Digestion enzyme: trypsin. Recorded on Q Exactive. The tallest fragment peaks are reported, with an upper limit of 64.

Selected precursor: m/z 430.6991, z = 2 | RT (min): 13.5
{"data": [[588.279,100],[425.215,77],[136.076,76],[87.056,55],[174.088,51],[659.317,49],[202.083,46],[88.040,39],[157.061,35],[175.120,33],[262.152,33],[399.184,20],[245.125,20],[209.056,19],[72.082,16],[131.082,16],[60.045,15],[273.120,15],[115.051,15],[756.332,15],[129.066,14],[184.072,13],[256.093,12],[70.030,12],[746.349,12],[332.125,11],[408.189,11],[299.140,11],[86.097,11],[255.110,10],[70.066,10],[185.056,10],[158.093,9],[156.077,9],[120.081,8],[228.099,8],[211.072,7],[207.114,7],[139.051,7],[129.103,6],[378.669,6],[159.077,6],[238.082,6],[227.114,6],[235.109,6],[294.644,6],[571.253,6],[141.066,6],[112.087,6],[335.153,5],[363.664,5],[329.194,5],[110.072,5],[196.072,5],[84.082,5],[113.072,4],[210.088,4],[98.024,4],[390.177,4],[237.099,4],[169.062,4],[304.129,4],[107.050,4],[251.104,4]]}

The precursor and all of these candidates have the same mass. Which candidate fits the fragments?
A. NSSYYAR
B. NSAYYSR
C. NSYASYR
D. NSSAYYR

Chosen: B (NSAYYSR). A count of matched b and y ions gives 4 for A, 9 for B, 5 for C and 4 for D.

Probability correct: 99%
Interpreted peaks: S immonium (60.045), a1 (87.056), R-17 immonium (112.087), internal-SA-28 (131.082), Y immonium (136.076), internal-SA-18 (141.066), y1-17 (158.093), internal-SA (159.077), a2 (174.088), y1 (175.120), b2-18 (184.072), b2-17 (185.056), b2 (202.083), internal-AY-28 (207.114), internal-AY (235.109), a3 (245.125), internal-YS (251.104), b3-18 (255.110), b3-17 (256.093), y2 (262.152), b3 (273.120), y4^2 (294.644), y3-17 (408.189), y3 (425.215), y4-17 (571.253), y4 (588.279), y5 (659.317), y6 (746.349)